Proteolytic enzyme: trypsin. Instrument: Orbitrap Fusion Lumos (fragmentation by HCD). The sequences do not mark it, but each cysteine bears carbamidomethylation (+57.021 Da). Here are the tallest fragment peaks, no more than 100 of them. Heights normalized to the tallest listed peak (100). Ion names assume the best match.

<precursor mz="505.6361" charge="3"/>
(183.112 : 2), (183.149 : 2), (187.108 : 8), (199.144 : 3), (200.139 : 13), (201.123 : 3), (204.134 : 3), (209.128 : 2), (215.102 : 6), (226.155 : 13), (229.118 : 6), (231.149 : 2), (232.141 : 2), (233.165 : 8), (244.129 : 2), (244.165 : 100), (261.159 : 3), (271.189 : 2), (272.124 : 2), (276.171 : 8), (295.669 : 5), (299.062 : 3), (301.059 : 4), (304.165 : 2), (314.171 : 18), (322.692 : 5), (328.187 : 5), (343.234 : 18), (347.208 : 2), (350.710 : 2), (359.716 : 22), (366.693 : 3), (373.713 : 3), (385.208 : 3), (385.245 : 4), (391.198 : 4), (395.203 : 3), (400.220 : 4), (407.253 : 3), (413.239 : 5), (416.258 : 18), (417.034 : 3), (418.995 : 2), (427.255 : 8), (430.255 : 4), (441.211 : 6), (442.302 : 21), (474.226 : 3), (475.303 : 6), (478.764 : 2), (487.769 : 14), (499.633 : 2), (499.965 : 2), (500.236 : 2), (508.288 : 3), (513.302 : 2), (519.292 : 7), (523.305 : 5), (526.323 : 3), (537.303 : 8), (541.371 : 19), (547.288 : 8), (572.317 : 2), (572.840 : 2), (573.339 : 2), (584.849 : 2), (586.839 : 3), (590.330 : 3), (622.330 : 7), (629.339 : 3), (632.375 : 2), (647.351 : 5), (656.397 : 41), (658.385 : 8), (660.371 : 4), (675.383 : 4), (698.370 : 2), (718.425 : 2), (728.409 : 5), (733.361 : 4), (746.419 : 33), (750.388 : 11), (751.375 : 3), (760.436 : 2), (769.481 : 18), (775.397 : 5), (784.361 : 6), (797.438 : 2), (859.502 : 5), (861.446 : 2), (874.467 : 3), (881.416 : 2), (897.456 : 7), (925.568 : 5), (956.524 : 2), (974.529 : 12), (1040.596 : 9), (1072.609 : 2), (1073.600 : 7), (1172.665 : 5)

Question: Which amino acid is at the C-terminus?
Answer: It is lysine (K).

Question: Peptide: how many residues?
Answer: Residues: 14.

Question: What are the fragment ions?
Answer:
183.11  b_2-NH3
187.11  int DV-CO
199.14  int VV
200.14  b_2
201.12  int LD-CO
215.10  int DV
226.16  y_2-H2O
229.12  int LD
244.13  int KN(deam)
244.17  y_2
271.19  y_5++
272.12  int N(deam)GV
276.17  int KF
295.67  b_5++
314.17  int DVV
328.19  int VLD
343.23  y_3
347.21  b_3
373.71  b_7++
385.21  int N(deam)GVL
385.25  y_7++
391.20  int FKN(deam)
400.22  int KN(deam)GV
413.24  int DVVV
427.26  int VLDV
430.26  b_8++
442.30  y_4
475.30  b_4
478.76  b_9-H2O++
487.77  b_9++
499.63  p-H2O+++
499.97  p-NH3+++
519.29  int KFKN(deam)
537.30  b_10++
541.37  y_5
572.32  b_5-H2O
584.85  y_11++
586.84  b_11++
590.33  b_5
629.34  b_6-H2O
647.35  b_6
656.40  y_6
658.39  y_12++
718.43  a_7
728.41  b_7-H2O
746.42  b_7
769.48  y_7
859.50  b_8
925.57  y_9
956.52  b_9-H2O
974.53  b_9
1040.60  y_10
1073.60  b_10
1172.67  b_11

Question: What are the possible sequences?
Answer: AKFKN(deam)GVLDVVVPK (confident)

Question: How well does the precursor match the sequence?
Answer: Error in ppm: -0.2 (calculated m/z 505.6362).